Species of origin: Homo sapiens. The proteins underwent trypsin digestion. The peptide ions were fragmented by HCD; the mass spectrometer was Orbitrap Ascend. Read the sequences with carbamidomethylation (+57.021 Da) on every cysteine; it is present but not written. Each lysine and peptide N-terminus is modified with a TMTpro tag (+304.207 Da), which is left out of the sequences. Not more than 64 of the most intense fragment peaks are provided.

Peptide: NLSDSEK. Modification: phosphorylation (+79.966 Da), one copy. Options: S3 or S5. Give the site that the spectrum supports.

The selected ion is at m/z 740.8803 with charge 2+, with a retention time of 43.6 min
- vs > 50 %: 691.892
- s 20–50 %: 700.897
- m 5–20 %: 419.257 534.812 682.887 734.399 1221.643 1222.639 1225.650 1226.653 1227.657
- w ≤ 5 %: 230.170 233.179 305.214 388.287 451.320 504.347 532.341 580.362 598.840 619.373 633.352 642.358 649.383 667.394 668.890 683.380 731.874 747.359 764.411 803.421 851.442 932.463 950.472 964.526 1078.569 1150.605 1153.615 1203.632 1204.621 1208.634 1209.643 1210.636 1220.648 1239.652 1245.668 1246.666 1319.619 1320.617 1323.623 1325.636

The modification lies on S5, hence NLSDS(ph)EK. The site that agrees with b3 at 619.373, b4 at 734.399 and y3 at 747.359 is S5 and not S3.

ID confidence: firm, 99%
Interpreted peaks: tag ion (305.214); b1 (419.257); y1 (451.320); a2 (504.347); b2 (532.341); y2 (580.362); b3 (619.373); y3-H3PO4 (649.383); p-H3PO4^2+ (691.892); p-H2O^2+ (731.874); b4 (734.399); y3 (747.359); y4-H3PO4 (764.411); b5-H3PO4 (803.421); y5-H3PO4 (851.442); b6-H3PO4 (932.463); y6-H3PO4 (964.526)